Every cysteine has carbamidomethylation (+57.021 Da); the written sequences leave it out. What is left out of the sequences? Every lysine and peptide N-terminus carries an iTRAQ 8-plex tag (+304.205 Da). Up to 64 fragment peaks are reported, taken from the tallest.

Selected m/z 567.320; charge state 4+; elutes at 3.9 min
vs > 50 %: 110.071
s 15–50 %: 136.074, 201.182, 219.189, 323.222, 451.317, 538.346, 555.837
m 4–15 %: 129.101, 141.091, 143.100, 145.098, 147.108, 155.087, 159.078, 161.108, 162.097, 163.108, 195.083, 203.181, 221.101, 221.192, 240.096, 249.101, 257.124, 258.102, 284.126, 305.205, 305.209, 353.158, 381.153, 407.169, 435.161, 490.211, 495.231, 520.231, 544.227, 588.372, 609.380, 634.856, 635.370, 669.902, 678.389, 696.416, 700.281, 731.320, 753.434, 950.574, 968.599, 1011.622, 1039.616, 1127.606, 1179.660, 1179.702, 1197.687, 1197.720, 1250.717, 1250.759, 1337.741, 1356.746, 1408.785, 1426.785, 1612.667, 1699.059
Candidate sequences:
* KGSSAASASASGSASK, 99%
Mods: only the fixed ones; Elemental formula: C73[13C]21H164N27[15N]3O33; Monoisotopic mass: 2265.2693 Da; Cleavages seen: 11 of 15; Source protein: Protein argonaute (Ahy_A03g016983, A0A445E4X2); Position in protein: 196-211; Species: Arachis hypogaea; Order not fixed by the main ion series: K1-S4, A8-S9
Fragment ions: 538.346 y2; 451.317 y1; 555.837 b6^2; 1337.741 b9-H2O; 1039.616 b5; 678.389 b9^2; 1179.702 b7-H2O; 1197.720 b7; 305.209 whole tag; 609.380 y3; 1408.785 b10-H2O; 968.599 b4; 950.574 b4-H2O; 1250.717 b8-H2O; 696.416 y4; 753.434 y5; 1426.785 b10

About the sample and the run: Sample species: Arachis hypogaea. Experimental condition: run type: fraction series; material: shell; extract: high-pH reversed-phase peptide fraction; itraq channels: mixed treatment conditions. Cleaved with trypsin. Note that the instrument was TripleTOF 5600.